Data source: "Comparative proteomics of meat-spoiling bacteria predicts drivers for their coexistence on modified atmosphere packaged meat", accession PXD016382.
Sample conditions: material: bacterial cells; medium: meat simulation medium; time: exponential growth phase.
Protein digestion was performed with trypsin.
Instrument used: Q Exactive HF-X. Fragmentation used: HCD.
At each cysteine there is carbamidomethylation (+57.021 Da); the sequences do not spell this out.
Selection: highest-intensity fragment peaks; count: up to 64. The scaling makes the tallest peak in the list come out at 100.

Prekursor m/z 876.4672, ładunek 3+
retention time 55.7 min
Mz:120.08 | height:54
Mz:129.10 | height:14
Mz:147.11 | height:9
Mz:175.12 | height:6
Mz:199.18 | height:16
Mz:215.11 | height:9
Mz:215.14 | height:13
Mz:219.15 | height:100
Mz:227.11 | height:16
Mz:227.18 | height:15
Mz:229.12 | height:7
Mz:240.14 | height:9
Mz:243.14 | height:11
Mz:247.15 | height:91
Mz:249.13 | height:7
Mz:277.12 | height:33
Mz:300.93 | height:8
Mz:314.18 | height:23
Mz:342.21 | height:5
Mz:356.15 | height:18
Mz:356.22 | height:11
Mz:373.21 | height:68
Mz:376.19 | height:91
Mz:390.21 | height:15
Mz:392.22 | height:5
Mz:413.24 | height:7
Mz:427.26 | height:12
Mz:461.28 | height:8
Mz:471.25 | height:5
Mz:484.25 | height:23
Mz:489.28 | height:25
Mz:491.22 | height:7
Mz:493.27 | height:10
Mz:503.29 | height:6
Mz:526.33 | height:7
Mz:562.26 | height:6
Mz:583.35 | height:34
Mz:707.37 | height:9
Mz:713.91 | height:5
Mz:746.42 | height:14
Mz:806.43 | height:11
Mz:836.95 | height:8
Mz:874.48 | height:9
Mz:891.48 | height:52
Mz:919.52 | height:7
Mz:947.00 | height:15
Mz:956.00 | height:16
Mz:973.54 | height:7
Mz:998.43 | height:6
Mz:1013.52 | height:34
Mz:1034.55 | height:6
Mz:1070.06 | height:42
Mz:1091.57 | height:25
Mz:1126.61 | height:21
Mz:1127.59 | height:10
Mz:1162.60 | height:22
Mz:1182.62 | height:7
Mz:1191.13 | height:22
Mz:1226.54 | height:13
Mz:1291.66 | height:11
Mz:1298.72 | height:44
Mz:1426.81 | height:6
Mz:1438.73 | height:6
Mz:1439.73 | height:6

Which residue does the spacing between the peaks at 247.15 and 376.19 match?
The observed gap, 129.04, agrees with the residue mass of glutamate (E), 129.04.

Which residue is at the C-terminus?
Lysine [K].

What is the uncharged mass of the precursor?
2626.380 Da, from (m/z − 1.00728) × 3.

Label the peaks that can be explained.
| m/z | ion |
|---|---|
| 120.08 | imm(F) |
| 129.10 | y(1)-H2O |
| 147.11 | y(1) |
| 199.18 | int(IL-CO) |
| 215.14 | int(EI-CO) |
| 219.15 | a(2) |
| 227.11 | int(EP) |
| 227.18 | int(IL) |
| 229.12 | int(LD) |
| 243.14 | int(EI) |
| 247.15 | b(2) |
| 249.13 | int(FE-CO) |
| 277.12 | int(FE) |
| 342.21 | int(ILD) |
| 356.15 | int(EPE) |
| 356.22 | int(EIL) |
| 373.21 | y(3) |
| 376.19 | b(3) |
| 390.21 | int(FEI) |
| 461.28 | a(4) |
| 471.25 | int(EILD) |
| 484.25 | int(PEEK) |
| 489.28 | b(4) |
| 503.29 | int(FEIL) |
| 583.35 | y(5) |
| 713.91 | y(12)²⁺ |
| 746.42 | y(6) |
| 874.48 | y(7) |
| 891.48 | y(15)²⁺ |
| 947.00 | y(16)-H2O²⁺ |
| 956.00 | y(16)²⁺ |
| 973.54 | y(8) |
| 1013.52 | y(17)²⁺ |
| 1070.06 | y(18)²⁺ |
| 1126.61 | y(19)²⁺ |
| 1182.62 | y(20)-NH3²⁺ |
| 1191.13 | y(20)²⁺ |
| 1298.72 | y(11) |
| 1426.81 | y(12) |

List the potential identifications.
VFEILDEPEEKPDLVQYPLPEK
ID confidence: 99%
Also possible: n/a
Further peaks fit a co-eluting peptide: VDVFEAGDIVDVTGTSK/2 at m/z 876.45, with b(2) 215.11, b(3) 314.18, y(4) 392.22, y(5) 493.27, y(7) 707.37, y(8) 806.43, y(9) 919.52, y(10) 1034.55, y(11) 1091.57, y(12) 1162.60, y(13) 1291.66, y(14) 1438.73